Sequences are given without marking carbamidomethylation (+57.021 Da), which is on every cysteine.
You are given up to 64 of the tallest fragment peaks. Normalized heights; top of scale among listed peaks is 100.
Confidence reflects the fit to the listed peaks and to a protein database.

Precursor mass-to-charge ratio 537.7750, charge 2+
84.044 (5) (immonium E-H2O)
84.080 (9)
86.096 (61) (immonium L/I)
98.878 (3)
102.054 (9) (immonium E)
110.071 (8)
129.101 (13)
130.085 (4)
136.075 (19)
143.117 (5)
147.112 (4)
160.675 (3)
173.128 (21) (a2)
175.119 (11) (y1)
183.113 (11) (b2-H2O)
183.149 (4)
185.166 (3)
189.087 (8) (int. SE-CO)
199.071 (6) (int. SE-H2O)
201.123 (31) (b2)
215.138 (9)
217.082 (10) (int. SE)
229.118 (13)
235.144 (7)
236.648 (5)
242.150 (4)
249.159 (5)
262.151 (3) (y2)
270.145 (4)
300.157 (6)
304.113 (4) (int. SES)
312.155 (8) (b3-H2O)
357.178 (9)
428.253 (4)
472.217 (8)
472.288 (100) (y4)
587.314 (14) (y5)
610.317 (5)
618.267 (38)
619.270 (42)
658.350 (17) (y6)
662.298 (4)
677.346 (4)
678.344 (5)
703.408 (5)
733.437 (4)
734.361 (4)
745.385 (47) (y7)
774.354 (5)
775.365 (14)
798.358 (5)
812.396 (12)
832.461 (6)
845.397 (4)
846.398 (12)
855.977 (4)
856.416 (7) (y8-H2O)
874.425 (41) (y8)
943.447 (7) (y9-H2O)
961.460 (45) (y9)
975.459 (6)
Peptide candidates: {"LSESADPLSR": 0.99}
Formula: C44H75N13O18; Precursor error: +0.1 ppm; Cleavages seen: 8 of 9; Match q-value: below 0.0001; Protein: Uncharacterized protein (TGME49_264890, S8EZD2); Residues: 179-188; Precursor neutral mass: 1073.535 Da

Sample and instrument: Source organism: Toxoplasma gondii ME49. The sample: strain: ME49; extract: in-gel tryptic digest. The digesting enzyme was trypsin. Spectra from Orbitrap Eclipse.